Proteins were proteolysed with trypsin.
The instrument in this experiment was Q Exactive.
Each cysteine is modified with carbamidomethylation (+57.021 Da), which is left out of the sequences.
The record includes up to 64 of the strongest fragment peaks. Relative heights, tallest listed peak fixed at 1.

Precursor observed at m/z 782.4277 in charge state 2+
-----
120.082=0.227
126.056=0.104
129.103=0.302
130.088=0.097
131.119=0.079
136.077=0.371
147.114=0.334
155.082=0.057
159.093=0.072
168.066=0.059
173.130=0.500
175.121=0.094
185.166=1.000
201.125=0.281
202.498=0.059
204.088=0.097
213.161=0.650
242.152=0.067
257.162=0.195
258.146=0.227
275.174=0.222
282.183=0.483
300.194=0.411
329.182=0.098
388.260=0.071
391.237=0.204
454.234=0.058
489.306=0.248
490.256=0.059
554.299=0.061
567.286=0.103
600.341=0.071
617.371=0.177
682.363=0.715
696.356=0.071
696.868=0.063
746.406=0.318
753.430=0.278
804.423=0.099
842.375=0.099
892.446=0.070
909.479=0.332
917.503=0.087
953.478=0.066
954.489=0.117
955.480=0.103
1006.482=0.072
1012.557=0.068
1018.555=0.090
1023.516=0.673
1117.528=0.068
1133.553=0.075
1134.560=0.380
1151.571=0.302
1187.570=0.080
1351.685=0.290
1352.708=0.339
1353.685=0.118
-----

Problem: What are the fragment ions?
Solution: 147.114: y(1) +K, 275.174: y(2) +Q, 388.260: y(3) +L, 489.306: y(4) +T, 617.371: y(5) +Q, 746.406: y(6) +E, 909.479: y(7) +Y, 1023.516: y(8) +N, 1151.571: y(9) +Q, 1351.685: y(11) +SL, 213.161: b(2) +LV, 300.194: b(3) +S, 129.103: y(1)-H2O, 130.088: y(1)-NH3, 257.162: y(2)-H2O, 258.146: y(2)-NH3, 600.341: y(5)-NH3, 892.446: y(7)-NH3, 1006.482: y(8)-NH3, 1133.553: y(9)-H2O, 1134.560: y(9)-NH3, 567.286: y(9)-H2O++, 282.183: b(3)-H2O, 185.166: a(2), 173.130: int SL-CO, 201.125: int SL, 242.152: int LQ, 329.182: int SLQ, 136.077: imm Y

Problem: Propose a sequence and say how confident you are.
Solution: LVSLQNYEQTLQK [99%]

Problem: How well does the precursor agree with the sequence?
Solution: Calculated m/z 782.4225 implies an error of +6.7 ppm.